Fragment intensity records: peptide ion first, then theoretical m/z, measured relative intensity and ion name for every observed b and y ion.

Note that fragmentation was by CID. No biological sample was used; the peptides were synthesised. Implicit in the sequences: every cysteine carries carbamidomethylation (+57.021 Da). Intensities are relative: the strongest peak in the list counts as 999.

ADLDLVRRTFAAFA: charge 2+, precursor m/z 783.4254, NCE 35
mz 690.39 intens 999 <y12 2+>
mz 576.34 intens 290 <y10 2+>
mz 627.31 intens 100 <y6>
mz 747.91 intens 60 <y13 2+>
mz 738.90 intens 50 <b13 2+>
mz 633.85 intens 20 <y11 2+>
mz 665.37 intens 20 <b12 2+>
mz 629.85 intens 10 <b11 2+>

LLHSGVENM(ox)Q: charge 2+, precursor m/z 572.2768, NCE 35
mz 997.48 intens 999 <b9>
mz 736.40 intens 829 <b7>
mz 607.36 intens 783 <b6>
mz 499.24 intens 647 <b9 2+>
mz 408.15 intens 601 <y3>
mz 850.44 intens 477 <b8>
mz 294.11 intens 375 <y2>
mz 537.20 intens 340 <y4>
mz 364.23 intens 295 <b3>
mz 780.32 intens 261 <y7>
mz 508.29 intens 216 <b5>
mz 451.27 intens 159 <b4>
mz 917.38 intens 136 <y8>
mz 459.19 intens 68 <y8 2+>
mz 693.29 intens 68 <y6>
mz 425.72 intens 57 <b8 2+>
mz 515.73 intens 57 <y9 2+>
mz 227.18 intens 34 <b2>
mz 636.27 intens 34 <y5>

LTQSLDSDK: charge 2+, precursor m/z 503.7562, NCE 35
mz 792.37 intens 999 <y7>
mz 664.31 intens 609 <y6>
mz 396.69 intens 460 <y7 2+>
mz 215.14 intens 300 <b2>
mz 464.20 intens 270 <y4>
mz 893.42 intens 170 <y8>
mz 349.17 intens 150 <y3>
mz 447.21 intens 150 <y8 2+>
mz 577.28 intens 120 <y5>
mz 658.34 intens 100 <b6>
mz 430.23 intens 90 <b4>
mz 543.31 intens 70 <b5>
mz 860.40 intens 70 <b8>
mz 343.20 intens 50 <b3>
mz 262.14 intens 40 <y2>
mz 147.11 intens 20 <y1>
mz 289.15 intens 10 <y5 2+>
mz 745.37 intens 10 <b7>

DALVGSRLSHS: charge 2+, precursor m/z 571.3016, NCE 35
mz 743.38 intens 999 <y7>
mz 518.78 intens 803 <b10 2+>
mz 842.45 intens 412 <y8>
mz 478.27 intens 402 <y9 2+>
mz 300.16 intens 381 <b3>
mz 543.28 intens 330 <b6>
mz 899.49 intens 319 <b9>
mz 421.73 intens 268 <y8 2+>
mz 513.79 intens 258 <y10 2+>
mz 399.22 intens 134 <b4>
mz 812.46 intens 134 <b8>
mz 686.36 intens 113 <y6>
mz 187.07 intens 93 <b2>
mz 699.38 intens 93 <b7>
mz 456.25 intens 82 <b5>
mz 243.11 intens 72 <y2>
mz 443.22 intens 62 <y4>
mz 599.33 intens 62 <y5>
mz 330.14 intens 51 <y3>
mz 372.19 intens 31 <y7 2+>
mz 955.53 intens 31 <y9>
mz 450.25 intens 21 <b9 2+>
mz 1036.55 intens 21 <b10>
mz 343.68 intens 10 <y6 2+>

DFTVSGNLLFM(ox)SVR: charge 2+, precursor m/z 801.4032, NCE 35
mz 1139.59 intens 999 <y10>
mz 655.32 intens 859 <y5>
mz 768.41 intens 549 <y6>
mz 1052.56 intens 480 <y9>
mz 508.25 intens 260 <y4>
mz 670.36 intens 260 <y12 2+>
mz 947.48 intens 250 <b9>
mz 361.22 intens 200 <y3>
mz 834.40 intens 200 <b8>
mz 881.49 intens 190 <y7>
mz 995.53 intens 150 <y8>
mz 619.83 intens 130 <y11 2+>
mz 1238.66 intens 120 <y11>
mz 1241.59 intens 120 <b11>
mz 364.15 intens 90 <b3>
mz 1094.55 intens 90 <b10>
mz 550.25 intens 80 <b5>
mz 1427.69 intens 70 <b13>
mz 463.22 intens 60 <b4>
mz 1328.62 intens 60 <b12>
mz 274.19 intens 50 <y2>
mz 570.30 intens 50 <y10 2+>
mz 721.32 intens 40 <b7>
mz 263.10 intens 30 <b2>
mz 1339.70 intens 30 <y12>
mz 607.27 intens 20 <b6>
mz 743.89 intens 20 <y13 2+>

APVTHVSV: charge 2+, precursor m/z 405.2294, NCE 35
mz 369.71 intens 999 <y7 2+>
mz 641.36 intens 320 <y6>
mz 346.69 intens 280 <b7 2+>
mz 605.34 intens 210 <b6>
mz 205.12 intens 160 <y2>
mz 542.29 intens 140 <y5>
mz 169.10 intens 110 <b2>
mz 692.37 intens 110 <b7>
mz 506.27 intens 80 <b5>
mz 321.18 intens 70 <y6 2+>
mz 268.17 intens 60 <b3>
mz 369.21 intens 40 <b4>
mz 738.41 intens 40 <y7>
mz 303.17 intens 30 <b6 2+>
mz 304.19 intens 30 <y3>
mz 441.25 intens 30 <y4>
mz 118.09 intens 10 <y1>

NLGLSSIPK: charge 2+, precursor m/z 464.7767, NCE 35
mz 701.42 intens 999 <y7>
mz 244.17 intens 280 <y2>
mz 228.13 intens 270 <b2>
mz 531.31 intens 240 <y5>
mz 685.39 intens 190 <b7>
mz 398.24 intens 150 <b4>
mz 644.40 intens 110 <y6>
mz 285.16 intens 100 <b3>
mz 444.28 intens 90 <y4>
mz 407.76 intens 60 <y8 2+>
mz 357.25 intens 30 <y3>
mz 485.27 intens 30 <b5>
mz 572.30 intens 20 <b6>
mz 782.44 intens 20 <b8>
mz 147.11 intens 10 <y1>
mz 351.21 intens 10 <y7 2+>